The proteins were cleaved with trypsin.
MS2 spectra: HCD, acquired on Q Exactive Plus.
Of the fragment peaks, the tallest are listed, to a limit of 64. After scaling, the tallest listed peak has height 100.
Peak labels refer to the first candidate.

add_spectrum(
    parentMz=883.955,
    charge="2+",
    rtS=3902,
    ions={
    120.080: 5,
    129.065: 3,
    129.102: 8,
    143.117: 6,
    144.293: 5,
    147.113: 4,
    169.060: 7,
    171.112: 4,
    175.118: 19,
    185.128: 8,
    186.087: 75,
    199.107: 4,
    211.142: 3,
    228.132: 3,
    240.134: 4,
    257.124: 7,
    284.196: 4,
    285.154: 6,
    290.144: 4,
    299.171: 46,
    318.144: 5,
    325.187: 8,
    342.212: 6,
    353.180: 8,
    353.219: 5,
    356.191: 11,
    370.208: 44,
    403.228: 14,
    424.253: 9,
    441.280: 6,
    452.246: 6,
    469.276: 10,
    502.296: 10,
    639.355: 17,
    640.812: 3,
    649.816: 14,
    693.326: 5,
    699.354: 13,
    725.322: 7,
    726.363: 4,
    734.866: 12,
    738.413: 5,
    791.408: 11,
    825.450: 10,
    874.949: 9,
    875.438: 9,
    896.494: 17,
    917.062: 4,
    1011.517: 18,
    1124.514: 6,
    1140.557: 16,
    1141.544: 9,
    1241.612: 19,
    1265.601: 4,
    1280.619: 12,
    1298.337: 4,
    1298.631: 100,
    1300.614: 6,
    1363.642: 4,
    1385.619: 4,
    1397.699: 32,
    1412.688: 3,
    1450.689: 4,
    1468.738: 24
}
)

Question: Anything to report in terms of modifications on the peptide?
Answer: The answer is no.

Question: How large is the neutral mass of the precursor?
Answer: Multiplying (m/z − 1.00728) by 2 gives a neutral mass of 1765.895 Da.

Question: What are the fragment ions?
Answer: y1 175.118; y2 290.144; y3 403.228; y4 502.296; y5 639.355; y6 738.413; y7 825.450; y8 896.494; y9 1011.517; y10 1140.557; y11 1241.612; y12 1298.631; y12++ 649.816; y13 1397.699; y13++ 699.354; y14 1468.738; y14++ 734.866; y15++ 791.408; b2 186.087; b3 299.171; b4 370.208; b5 469.276; b13 1265.601; y12-H2O 1280.619; y12-H2O++ 640.812; y14-NH3++ 726.363; b2-NH3 169.060; b4-NH3 353.180; b5-NH3 452.246; a4 342.212; a5 441.280; precursor-H2O++ 874.949; precursor-NH3++ 875.438; internal AV-CO 143.117; internal AV 171.112; internal IA 185.128; internal AVG 228.132; internal IAV 284.196

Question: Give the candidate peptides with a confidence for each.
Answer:
- GQIAVGTEDASVHVLDR | 99%

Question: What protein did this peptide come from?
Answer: Vacuolar protein sorting-associated protein 11 homolog (Mp_3g04110, A0AAF6AX99), residues 35 to 51; it is shared, with other genes numbering 1.

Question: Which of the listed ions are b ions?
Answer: b2, b3, b4, b5 and b13.

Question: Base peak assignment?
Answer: The peak at m/z 1298.631 is y12: the last 12 residues (GTEDASVHVLDR), charge 1+.

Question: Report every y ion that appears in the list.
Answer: y1, y2, y3, y4, y5, y6, y7, y8, y9, y10, y11, y12, y13, y14 and y15.